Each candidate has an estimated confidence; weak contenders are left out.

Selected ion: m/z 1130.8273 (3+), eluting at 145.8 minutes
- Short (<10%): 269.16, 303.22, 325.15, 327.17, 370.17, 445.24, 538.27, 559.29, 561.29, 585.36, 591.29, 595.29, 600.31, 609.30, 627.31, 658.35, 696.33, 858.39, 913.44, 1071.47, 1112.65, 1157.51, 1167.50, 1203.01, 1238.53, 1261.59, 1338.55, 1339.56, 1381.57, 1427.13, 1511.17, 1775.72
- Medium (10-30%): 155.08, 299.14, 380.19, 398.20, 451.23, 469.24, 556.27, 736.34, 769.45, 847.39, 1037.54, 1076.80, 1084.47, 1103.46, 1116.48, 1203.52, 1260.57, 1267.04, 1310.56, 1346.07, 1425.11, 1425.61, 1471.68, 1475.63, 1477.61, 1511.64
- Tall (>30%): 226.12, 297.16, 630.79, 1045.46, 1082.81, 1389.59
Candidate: [Carbamyl]-TPGAATASASGAAEDGAC[Carbamidomethyl]GC[Carbamidomethyl]LPNPGTFEEC[Carbamidomethyl]HRK
Estimated probability: 0.99
Modified residues: carbamylation on the N-terminus, carbamidomethylation on C18, carbamidomethylation on C20 and carbamidomethylation on C30 | Precursor error: +4.2 ppm | Intensity explained: 62% | Bond coverage: 17 of 32 | Species: Homo sapiens | Neutral mass: 3389.460 Da | Order taken from the database: P2-G3, E14-D15, G16-L21, P22-N23, P24-E29, C30-H31, R32-K33
Labelled peaks: 303.22 = y2, 600.31 = y4, 1260.57 = y10, 630.79 = y10 2+, 1471.68 = y12, 736.34 = y12 2+, 1045.46 = y18 2+, 1167.50 = y20 2+, 1203.01 = y21 2+, 1238.53 = y22 2+, 1267.04 = y23 2+, 1310.56 = y24 2+, 1346.07 = y25 2+, 1389.59 = y26 2+, 1425.11 = y27 2+, 1475.63 = y28 2+, 1511.17 = y29 2+, 1082.81 = y32 3+, 299.14 = b3, 370.17 = b4, 858.39 = b10, 595.29 = b7-H2O, 226.12 = int PGA, 297.16 = int PGAA, 398.20 = int PGAAT, 469.24 = int PGAATA, 1203.52 = y21 2+ M+1, 1425.61 = y27 2+ M+1

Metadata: Biological source: Homo sapiens. Sample details: material: cell line; strain: KURAMOCHI. enzyme=trypsin. MS2 fragmentation method: HCD.